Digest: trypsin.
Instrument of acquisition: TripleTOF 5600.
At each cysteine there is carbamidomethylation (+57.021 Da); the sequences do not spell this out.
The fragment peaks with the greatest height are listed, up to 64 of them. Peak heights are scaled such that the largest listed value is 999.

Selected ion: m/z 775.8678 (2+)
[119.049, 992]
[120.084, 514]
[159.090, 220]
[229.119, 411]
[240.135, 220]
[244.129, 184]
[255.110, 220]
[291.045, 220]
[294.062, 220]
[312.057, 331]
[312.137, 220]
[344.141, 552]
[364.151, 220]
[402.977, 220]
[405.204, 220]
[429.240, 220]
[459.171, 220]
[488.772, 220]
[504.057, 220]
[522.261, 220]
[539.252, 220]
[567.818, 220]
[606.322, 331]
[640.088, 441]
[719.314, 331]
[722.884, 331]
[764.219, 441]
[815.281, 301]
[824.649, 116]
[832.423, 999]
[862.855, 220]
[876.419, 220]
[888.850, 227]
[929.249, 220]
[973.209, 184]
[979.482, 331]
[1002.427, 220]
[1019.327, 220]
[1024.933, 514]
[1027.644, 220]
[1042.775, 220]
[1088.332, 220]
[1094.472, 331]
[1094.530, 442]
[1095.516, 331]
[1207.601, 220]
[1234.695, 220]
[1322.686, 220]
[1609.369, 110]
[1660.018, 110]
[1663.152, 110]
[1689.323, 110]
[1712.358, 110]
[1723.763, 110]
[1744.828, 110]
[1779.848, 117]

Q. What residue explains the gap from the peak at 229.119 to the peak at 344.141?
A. For a gap of 115.022, the match is aspartate (D), with residue mass 115.027.

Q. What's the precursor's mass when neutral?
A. 1549.721 Da, from (m/z − 1.00728) × 2.

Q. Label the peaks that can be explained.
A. 832.423 [y8], 344.141 [b3], 120.084 [F immonium], 1094.530 [y10], 229.119 [b2], 606.322 [y6], 719.314 [b6], 979.482 [y9], 459.171 [int(DDID)], 539.252 [y10-NH3^2], 1002.427 [b9], 1207.601 [y11]

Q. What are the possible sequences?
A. LDDIDFPEGPFGTK
Chance of being right: 0.99
Alternative assignments: none close

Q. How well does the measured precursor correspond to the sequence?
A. Taking 775.8723 as the calculated m/z, the error equals -5.8 ppm.

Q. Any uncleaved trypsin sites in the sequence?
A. No.